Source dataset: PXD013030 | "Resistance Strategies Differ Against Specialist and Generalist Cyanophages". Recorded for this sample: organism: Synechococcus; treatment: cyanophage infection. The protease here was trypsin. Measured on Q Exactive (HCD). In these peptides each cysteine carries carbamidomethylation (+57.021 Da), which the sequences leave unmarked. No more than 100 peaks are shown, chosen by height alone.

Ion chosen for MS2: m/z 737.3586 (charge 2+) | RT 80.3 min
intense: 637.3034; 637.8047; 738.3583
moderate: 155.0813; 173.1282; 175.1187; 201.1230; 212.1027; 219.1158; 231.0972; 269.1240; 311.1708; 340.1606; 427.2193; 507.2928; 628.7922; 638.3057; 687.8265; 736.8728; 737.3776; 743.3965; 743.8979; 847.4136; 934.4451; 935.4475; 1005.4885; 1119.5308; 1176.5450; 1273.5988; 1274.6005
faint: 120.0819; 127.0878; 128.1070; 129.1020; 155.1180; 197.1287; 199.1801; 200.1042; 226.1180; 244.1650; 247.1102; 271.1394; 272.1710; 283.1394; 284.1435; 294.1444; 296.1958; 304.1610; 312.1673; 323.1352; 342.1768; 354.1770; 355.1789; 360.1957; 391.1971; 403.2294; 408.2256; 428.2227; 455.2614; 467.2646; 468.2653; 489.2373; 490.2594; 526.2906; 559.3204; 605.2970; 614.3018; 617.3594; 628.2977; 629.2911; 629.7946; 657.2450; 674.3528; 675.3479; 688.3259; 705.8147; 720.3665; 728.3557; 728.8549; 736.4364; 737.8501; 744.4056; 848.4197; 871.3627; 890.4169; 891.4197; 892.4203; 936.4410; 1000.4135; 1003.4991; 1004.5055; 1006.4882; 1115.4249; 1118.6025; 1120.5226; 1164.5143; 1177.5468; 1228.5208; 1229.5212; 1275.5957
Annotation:
175.1187,y1 +R
304.1610,y2 +E
403.2294,y3 +V
617.3594,y5 +TI
847.4136,y7 +S(+27.99)D
934.4451,y8 +S
1005.4885,y9 +A
1119.5308,y10 +N
1176.5450,y11 +G
1273.5988,y12 +P
637.3034,y12++
687.8265,y13++ +T
201.1230,b2 +VT
628.2977,y12-H2O++
628.7922,y12-NH3++
173.1282,a2
728.3557,parent-H2O++
127.0878,internal PG-CO
155.0813,internal PG
269.1240,internal PGN
340.1606,internal PGNA
629.2911,y12-NH3++ iso1
629.7946,y12-NH3++ iso2
637.8047,y12++ iso1
638.3057,y12++ iso2
688.3259,y13++ iso1
728.8549,parent-H2O++ iso1
848.4197,y7 iso1
935.4475,y8 iso1
1006.4882,y9 iso1
1177.5468,y11 iso1
1274.6005,y12 iso1
1275.5957,y12 iso2
Proposed peptides:
1) VTPGNASS(+27.99)DTIVER - 0.90
Calculated mass: 1472.7107 Da; Share of listed intensity explained: 56%; Precursor neutral mass: 1472.703 Da; Residues the ladder does not order: S8-D9, T10-I11